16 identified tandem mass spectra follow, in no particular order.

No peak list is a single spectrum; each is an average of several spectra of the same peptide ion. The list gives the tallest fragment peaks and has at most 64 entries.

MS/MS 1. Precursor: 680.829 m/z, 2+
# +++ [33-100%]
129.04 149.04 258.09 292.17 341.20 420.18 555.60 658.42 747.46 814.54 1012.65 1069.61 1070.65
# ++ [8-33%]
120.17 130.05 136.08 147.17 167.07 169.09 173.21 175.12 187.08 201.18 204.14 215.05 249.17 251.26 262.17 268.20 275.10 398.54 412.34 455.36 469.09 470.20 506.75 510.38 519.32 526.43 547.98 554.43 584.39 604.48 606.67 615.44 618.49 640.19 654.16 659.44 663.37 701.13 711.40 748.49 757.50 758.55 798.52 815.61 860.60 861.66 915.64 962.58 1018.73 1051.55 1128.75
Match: MC[Carbamidomethyl]GPTGVGFLHGK [confident]
Monoisotopic mass: 1359.6428 Da
Peak assignments: 1069.61 (y11), 658.42 (y6), 341.20 (y3), 1070.65 (y11 M+1), 814.54 (y8), 292.17 (b2), 1012.65 (y10), 204.14 (y2), 519.32 (a5), 147.17 (y1), 915.64 (y9), 659.44 (y6 M+1), 815.61 (y8 M+1), 615.44 (y12++), 584.39 (y5-NH3), 757.50 (y7), 120.17 (imm(F))

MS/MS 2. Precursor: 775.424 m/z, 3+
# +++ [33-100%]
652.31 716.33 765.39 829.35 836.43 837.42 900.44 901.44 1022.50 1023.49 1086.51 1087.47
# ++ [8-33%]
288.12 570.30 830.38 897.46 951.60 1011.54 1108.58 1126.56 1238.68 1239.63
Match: LPIVFVVENNLWAIGM[Oxidation]SHIR [probable]
Monoisotopic mass: 2323.2511 Da
Peak assignments: 716.33 (y6), 900.44 (y8), 1086.51 (y9), 829.35 (y7), 901.44 (y8 M+1), 1087.47 (y9 M+1), 570.30 (b5), 951.60 (y16++), 830.38 (y7 M+1), 1238.68 (b11), 1011.54 (b9), 897.46 (b8), 288.12 (y2), 1239.63 (b11 M+1), 1108.58 (b10-NH3)

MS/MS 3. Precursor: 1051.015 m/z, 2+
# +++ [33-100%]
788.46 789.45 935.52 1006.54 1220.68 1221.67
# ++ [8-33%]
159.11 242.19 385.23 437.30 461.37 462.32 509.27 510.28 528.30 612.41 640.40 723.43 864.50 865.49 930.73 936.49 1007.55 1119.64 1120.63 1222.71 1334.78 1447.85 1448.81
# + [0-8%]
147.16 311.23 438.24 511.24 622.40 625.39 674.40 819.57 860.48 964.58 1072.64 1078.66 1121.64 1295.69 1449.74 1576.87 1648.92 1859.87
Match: QLPDAENITIAFPDDGAWK [confident]
Monoisotopic mass: 2100.0164 Da
Peak assignments: 788.46 (y7), 1006.54 (y9), 1220.68 (y11), 935.52 (y8), 1221.67 (y11 M+1), 789.45 (y7 M+1), 461.37 (y4), 1007.55 (y9 M+1), 936.49 (y8 M+1), 1119.64 (y10), 864.50 (b8-NH3), 1120.63 (y10 M+1), 159.11 (imm(W)), 1447.85 (y13), 930.73 (y17++), 437.30 (b4-NH3), 1448.81 (y13 M+1), 242.19 (b2), 865.49 (b8-NH3 M+1), 462.32 (y4 M+1), 1859.87 (y17), 147.16 (y1), 1576.87 (y14), 674.40 (y6-NH3), 311.23 (a3), 964.58 (b9-H2O), 1078.66 (b10-NH3), 1295.69 (b12-H2O)

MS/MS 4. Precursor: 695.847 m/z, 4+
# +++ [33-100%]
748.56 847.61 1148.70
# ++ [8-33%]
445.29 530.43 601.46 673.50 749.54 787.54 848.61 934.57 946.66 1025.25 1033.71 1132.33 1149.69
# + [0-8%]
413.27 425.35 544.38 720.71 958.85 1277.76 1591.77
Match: LYIQTIDLDHEDKFDFDPLDVTK [probable]
Monoisotopic mass: 2779.3592 Da
Peak assignments: 847.61 (b7), 848.61 (b7 M+1), 1132.33 (y19++), 601.46 (b5-H2O), 1025.25 (y17++), 934.57 (y8), 445.29 (y4-NH3), 787.54 (y7)

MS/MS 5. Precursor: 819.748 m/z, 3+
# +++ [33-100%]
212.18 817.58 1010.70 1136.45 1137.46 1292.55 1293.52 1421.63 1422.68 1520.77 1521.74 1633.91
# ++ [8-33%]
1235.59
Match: LNPLSWLLVEGVESEDHTYQK [probable]
Monoisotopic mass: 2456.2224 Da
Peak assignments: 1010.70 (y17++ or b18++), 1292.55 (y11), 1520.77 (y13), 1136.45 (y9), 1421.63 (y12), 817.58 (y14++), 1422.68 (y12 M+1), 1293.52 (y11 M+1), 1633.91 (y14), 1521.74 (y13 M+1), 1137.46 (y9 M+1), 1235.59 (y10)

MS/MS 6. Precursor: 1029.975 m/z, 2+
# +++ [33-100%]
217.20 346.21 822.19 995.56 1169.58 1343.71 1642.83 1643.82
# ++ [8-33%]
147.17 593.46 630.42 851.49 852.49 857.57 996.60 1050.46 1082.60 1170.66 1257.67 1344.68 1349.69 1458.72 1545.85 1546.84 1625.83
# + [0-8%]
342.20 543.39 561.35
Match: LMTAPSDSSSSGSSGNWLFK [confident]
Monoisotopic mass: 2057.9364 Da
Peak assignments: 822.19 (y16++), 1642.83 (y16), 1643.82 (y16 M+1), 217.20 (a2), 346.21 (b3), 1169.58 (y11), 1343.71 (y13), 995.56 (y9), 1082.60 (y10), 851.49 (y7), 996.60 (y9 M+1), 1170.66 (y11 M+1), 1344.68 (y13 M+1), 147.17 (y1), 593.46 (y4), 1545.85 (y15), 1546.84 (y15 M+1), 1458.72 (y14), 857.57 (y17++), 852.49 (y7 M+1), 1625.83 (y16-NH3), 561.35 (b12++)

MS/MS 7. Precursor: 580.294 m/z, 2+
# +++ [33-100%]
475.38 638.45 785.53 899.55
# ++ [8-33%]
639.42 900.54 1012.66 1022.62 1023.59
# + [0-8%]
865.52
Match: M[Oxidation]INFYTNLK [confident]
Monoisotopic mass: 1158.5743 Da
Peak assignments: 899.55 (y7), 475.38 (y4), 638.45 (y5), 785.53 (y6), 639.42 (y5 M+1), 1012.66 (y8)

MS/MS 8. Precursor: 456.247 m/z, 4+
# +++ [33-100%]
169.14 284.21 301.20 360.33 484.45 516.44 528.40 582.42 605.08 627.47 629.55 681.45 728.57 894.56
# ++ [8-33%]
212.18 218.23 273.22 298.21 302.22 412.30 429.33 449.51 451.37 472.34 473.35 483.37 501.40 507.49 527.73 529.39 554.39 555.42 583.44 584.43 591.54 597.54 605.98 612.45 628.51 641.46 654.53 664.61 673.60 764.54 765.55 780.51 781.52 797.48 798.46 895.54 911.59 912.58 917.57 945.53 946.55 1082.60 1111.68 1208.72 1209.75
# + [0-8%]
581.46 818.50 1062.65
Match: LSLYHPAEFHVVNPAK [confident]
Monoisotopic mass: 1820.9574 Da
Peak assignments: 605.08 (y11++), 528.40 (y5), 627.47 (y6), 298.21 (y3-NH3), 429.33 (y4), 664.61 (y12-H2O++), 764.54 (y7), 1208.72 (y11), 449.51 (y12+++), 529.39 (y5 M+1), 628.51 (y6 M+1), 218.23 (y2), 673.60 (y12++), 1209.75 (y11 M+1), 412.30 (y4-NH3), 911.59 (y8 or b8), 765.55 (y7 M+1), 1111.68 (y10)

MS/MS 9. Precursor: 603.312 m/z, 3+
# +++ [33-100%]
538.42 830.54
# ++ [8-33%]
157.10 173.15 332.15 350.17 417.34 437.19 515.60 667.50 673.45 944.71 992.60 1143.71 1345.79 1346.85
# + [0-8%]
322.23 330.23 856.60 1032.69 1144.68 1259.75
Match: LDSFSDISIYELHIR [probable]
Monoisotopic mass: 1806.9152 Da
Peak assignments: 830.54 (y6), 538.42 (y4), 667.50 (y5), 1345.79 (y11), 1143.71 (y9), 515.60 (y8++), 157.10 (y1-H2O), 1346.85 (y11 M+1), 673.45 (y11++), 1144.68 (y9 M+1)

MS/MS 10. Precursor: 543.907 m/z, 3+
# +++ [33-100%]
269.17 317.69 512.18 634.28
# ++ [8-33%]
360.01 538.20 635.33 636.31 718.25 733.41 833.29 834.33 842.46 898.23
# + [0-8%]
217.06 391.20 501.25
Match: PARPDPVDM[Oxidation]DEDEK [probable]
Monoisotopic mass: 1628.6988 Da
Peak assignments: 269.17 (b5++), 317.69 (b6++), 634.28 (b6), 733.41 (b7), 391.20 (y3)

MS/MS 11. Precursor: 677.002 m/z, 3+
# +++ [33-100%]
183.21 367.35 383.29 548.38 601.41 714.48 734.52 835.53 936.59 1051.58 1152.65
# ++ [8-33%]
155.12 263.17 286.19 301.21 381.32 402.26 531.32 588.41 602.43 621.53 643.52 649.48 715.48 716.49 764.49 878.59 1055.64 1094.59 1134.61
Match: LPGLDFAYTDTTSVYHTK [confident]
Monoisotopic mass: 2027.9840 Da
Peak assignments: 734.52 (y6), 835.53 (y7), 548.38 (y4), 714.48 (b7), 1051.58 (y9), 936.59 (y8), 183.21 (a2), 1152.65 (y10), 716.49 (y6-H2O), 715.48 (b7 M+1), 649.48 (y11-H2O++), 588.41 (y15+++), 531.32 (y4-NH3), 643.52 (b6), 381.32 (b4), 1134.61 (y10-H2O)

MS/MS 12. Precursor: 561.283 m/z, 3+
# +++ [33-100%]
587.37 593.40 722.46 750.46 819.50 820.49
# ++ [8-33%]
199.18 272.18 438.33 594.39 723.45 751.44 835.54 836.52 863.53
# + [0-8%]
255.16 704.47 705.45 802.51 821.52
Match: RDPFAYLPEGFVDR [probable]
Monoisotopic mass: 1680.8260 Da
Peak assignments: 819.50 (y7), 750.46 (b6), 722.46 (y6), 587.37 (b5), 593.40 (y5), 820.49 (y7 M+1), 863.53 (b7), 751.44 (b6 M+1), 723.45 (y6 M+1), 272.18 (b2), 594.39 (y5 M+1), 255.16 (b2-NH3), 704.47 (y6-H2O), 802.51 (y7-NH3)

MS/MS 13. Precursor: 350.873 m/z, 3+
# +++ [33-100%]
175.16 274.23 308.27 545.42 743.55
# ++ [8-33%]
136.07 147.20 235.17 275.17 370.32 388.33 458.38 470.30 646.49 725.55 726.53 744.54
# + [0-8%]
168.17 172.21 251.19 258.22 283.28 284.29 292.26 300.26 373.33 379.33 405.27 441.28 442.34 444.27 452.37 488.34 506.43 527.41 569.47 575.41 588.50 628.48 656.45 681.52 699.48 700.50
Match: LGHPTSALVR [confident]
Monoisotopic mass: 1049.5982 Da
Peak assignments: 743.55 (y7), 175.16 (y1), 274.23 (y2), 308.27 (b3), 545.42 (y5), 744.54 (y7 M+1), 458.38 (y4), 646.49 (y6), 370.32 (y3-NH3), 575.41 (b6-H2O), 628.48 (y6-H2O), 488.34 (b5-H2O), 527.41 (y5-H2O), 405.27 (b4), 506.43 (b5)

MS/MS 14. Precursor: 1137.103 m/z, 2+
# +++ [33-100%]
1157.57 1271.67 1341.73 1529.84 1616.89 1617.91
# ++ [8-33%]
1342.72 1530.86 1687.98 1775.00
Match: LGQISSASSTALAEEEQAVLIR [probable]
Monoisotopic mass: 2272.1911 Da
Peak assignments: 1157.57 (y10), 1616.89 (y15), 1341.73 (y12), 1529.84 (y14), 1617.91 (y15 M+1), 1342.72 (y12 M+1), 1530.86 (y14 M+1), 1687.98 (y16), 1775.00 (y17)

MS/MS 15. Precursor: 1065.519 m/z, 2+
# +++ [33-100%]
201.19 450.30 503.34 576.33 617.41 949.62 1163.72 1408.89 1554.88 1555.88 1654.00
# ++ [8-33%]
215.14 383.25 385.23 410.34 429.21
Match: M[Oxidation]DDVVFEDTIIGYIDLQK [probable]
Monoisotopic mass: 2129.0238 Da
Peak assignments: 949.62 (y8), 1554.88 (y13), 503.34 (y4), 1555.88 (y13 M+1), 576.33 (b5), 1654.00 (y14), 1163.72 (y10)

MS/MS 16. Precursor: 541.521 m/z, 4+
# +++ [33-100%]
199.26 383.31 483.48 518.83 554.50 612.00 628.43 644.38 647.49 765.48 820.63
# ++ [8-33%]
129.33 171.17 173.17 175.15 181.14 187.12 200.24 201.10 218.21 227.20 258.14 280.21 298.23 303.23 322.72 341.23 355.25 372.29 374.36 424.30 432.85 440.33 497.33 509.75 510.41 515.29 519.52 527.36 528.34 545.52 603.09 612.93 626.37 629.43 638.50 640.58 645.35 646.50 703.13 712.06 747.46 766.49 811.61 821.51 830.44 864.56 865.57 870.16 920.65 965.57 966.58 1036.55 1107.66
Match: LLPTVGC[Carbamidomethyl]EADAATVHTSHQR [confident]
Monoisotopic mass: 2162.0539 Da
Peak assignments: 199.26 (a2), 612.00 (y11++), 765.48 (y6), 628.43 (y5), 554.50 (y10++), 647.49 (y12++), 820.63 (y15++), 383.31 (y6++), 483.48 (y8++), 518.83 (y9++), 527.36 (y4), 646.50 (y18+++), 766.49 (y6 M+1), 870.16 (y16++), 864.56 (y7), 965.57 (y8), 712.06 (y13++), 227.20 (b2), 440.33 (y3), 629.43 (y5 M+1), 432.85 (y7++), 545.52 (y10-H2O++), 920.65 (y17++), 528.34 (y4 M+1), 638.50 (y12-H2O++), 175.15 (y1), 966.58 (y8 M+1), 1036.55 (y9), 811.61 (y15-H2O++), 747.46 (y6-H2O), 865.57 (y7 M+1), 303.23 (y2), 1107.66 (y10)

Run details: Species of origin: Zea mays. Note that fragmentation was by HCD. Low-resolution MS/MS; allow 0.5 m/z on fragment masses.